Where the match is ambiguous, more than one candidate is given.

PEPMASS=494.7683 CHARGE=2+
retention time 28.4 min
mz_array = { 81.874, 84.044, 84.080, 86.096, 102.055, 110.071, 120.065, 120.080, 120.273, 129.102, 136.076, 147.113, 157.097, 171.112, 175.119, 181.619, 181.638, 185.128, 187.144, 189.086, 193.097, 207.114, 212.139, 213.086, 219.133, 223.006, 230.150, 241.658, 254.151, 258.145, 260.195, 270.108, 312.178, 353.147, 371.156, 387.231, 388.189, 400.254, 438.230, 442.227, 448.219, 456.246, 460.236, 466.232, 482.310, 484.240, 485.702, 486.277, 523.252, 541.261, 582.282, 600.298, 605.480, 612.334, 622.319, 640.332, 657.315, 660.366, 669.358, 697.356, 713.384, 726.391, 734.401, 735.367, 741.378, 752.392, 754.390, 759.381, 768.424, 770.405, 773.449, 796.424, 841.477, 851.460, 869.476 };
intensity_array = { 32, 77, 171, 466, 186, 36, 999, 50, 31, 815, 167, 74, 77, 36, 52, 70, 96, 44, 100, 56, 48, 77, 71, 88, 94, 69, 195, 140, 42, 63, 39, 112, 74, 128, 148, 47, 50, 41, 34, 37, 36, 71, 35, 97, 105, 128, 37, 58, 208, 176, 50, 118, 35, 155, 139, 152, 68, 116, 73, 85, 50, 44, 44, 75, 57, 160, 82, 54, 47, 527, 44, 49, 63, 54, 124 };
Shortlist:
  TKPDGTLGVT, confident
Modified residues: none
Mass error: -1.6 ppm
Matched intensity: 47%
Cleavages seen: 6 of 9
Observed mass: 987.522 Da
Peptide ends: one end was not made by the enzyme
What each peak is: {"y1": 120.065, "y2": 219.133, "y8": 759.381, "b2": 230.150, "b4": 442.227, "b6": 600.298, "b7": 713.384, "b8": 770.405, "b9": 869.476, "y1-H2O": 102.055, "y3-H2O": 258.145, "y8-H2O": 741.378, "b2-H2O": 212.139, "b6-H2O": 582.282, "b8-H2O": 752.392, "b9-H2O": 851.460, "a9": 841.477, "int PDG": 270.108, "int PDGT": 371.156, "int PDGTL": 484.240, "int PDGTLG": 541.261, "imm K-NH3": 84.080, "imm L/I": 86.096}

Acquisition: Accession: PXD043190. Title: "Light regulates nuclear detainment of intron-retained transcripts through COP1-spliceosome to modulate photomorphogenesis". Sample: Arabidopsis thaliana. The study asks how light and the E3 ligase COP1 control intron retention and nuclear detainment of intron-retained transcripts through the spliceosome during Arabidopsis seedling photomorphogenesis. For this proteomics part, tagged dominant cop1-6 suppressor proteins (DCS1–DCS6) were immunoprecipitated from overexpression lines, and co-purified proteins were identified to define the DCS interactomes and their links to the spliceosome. Recorded for this sample: genotype: DCS2 overexpression (YFP tag); treatment: immunoprecipitation bait DCS2 (YFP tag). Enzyme used for proteolysis: trypsin. Spectra were acquired by HCD fragmentation; the instrument was Orbitrap Fusion.